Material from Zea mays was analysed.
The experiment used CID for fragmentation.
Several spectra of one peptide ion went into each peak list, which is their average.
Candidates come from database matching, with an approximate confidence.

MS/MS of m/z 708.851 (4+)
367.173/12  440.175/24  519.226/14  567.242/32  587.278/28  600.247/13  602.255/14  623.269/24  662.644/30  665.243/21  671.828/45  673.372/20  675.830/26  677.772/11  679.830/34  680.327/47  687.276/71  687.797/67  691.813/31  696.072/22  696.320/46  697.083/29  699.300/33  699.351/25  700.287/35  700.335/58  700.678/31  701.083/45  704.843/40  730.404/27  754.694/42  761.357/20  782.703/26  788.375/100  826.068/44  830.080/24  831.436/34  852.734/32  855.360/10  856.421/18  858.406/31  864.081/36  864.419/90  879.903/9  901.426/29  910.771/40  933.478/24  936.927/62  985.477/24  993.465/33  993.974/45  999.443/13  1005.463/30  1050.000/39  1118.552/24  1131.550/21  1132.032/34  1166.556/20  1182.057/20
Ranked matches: {"NQNLTYILNTHHHYDHTGGNLELK": "almost certain, 99%"}
PTMs: none
Calculated monoisotopic mass: 2831.3739 Da
Bonds covered: 12 of 23
Order taken from the database: T10-H16, G19-K24
Fragment ions:
y6+	673.372
y7+ +G	730.404
y8+ +T	831.436
y15++	879.903
y16++ +N	936.927
y17++ +L	993.465
y17+++	662.644
y18++ +I	1050.000
y18+++	700.335
y19++ +Y	1131.550
y19+++	754.694
y20++ +T	1182.057
y20+++	788.375
y21+++ +L	826.068
y22+++ +N	864.081
y23++++ +Q	680.327
y18+++ 13C	700.678
y22+++ 13C	864.419
y17++ 13C	993.974
y19++ 13C	1132.032